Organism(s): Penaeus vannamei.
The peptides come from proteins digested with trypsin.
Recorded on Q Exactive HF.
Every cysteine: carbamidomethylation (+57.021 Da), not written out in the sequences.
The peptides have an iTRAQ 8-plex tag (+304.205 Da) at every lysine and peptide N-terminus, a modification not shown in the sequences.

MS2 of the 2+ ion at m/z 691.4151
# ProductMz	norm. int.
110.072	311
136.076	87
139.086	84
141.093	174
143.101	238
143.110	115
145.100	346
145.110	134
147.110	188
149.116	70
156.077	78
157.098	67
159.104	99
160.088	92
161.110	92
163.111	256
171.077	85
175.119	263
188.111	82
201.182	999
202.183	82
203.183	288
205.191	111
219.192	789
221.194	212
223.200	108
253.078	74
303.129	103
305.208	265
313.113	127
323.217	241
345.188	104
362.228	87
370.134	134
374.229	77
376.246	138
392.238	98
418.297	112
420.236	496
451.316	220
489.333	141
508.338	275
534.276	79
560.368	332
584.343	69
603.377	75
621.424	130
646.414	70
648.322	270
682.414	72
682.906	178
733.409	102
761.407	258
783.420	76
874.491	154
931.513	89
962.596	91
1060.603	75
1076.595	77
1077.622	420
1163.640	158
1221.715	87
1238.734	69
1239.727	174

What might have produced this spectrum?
{"DNNLLGK": "99%"}

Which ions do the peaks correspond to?
a1 at 392.238; b1 at 420.236; y1 at 451.316; y2 at 508.338; b2 at 534.276; y3 at 621.424; b3 at 648.322; precursor-18(2+) at 682.414; precursor-17(2+) at 682.906; a4 at 733.409; b4 at 761.407; b5 at 874.491; b6 at 931.513; y6 at 962.596

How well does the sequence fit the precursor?
Error in ppm: -2.2 (calculated m/z 691.4166).